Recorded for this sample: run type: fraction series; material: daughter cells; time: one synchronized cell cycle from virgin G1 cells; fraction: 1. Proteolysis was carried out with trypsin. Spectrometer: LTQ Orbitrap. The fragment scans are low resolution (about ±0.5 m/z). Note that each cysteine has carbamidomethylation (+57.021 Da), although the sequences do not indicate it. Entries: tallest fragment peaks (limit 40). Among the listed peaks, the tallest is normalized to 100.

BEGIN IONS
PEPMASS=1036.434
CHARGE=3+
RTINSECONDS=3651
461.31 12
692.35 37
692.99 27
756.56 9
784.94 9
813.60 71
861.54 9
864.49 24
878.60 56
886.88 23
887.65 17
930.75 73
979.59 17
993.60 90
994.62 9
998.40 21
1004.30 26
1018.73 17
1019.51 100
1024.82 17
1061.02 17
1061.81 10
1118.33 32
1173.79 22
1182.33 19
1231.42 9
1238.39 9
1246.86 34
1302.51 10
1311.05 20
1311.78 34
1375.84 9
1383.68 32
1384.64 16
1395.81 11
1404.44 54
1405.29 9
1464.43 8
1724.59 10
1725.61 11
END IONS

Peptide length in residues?
29 residues in total.

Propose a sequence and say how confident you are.
DGQGEEEQNNFSFGGKPGSYDSNSDSAQR
ID confidence: almost certain, 99%

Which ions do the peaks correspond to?
y4 at 461.31; y13++ at 692.35; y14++ at 756.56; y15++ at 784.94; y16++ at 813.60; y8 at 864.49; y17++ at 886.88; y18++ at 930.75; y9 at 979.59; y28+++ at 998.40; y19++ at 1004.30; y20++ at 1061.02; y21++ at 1118.33; y22++ at 1182.33; b11-NH3 at 1231.42; y23++ at 1246.86; y24++ at 1311.05; y25++ at 1375.84; y13 at 1383.68; y13 13C at 1384.64; y26++ at 1404.44; b16 at 1724.59; b16 13C at 1725.61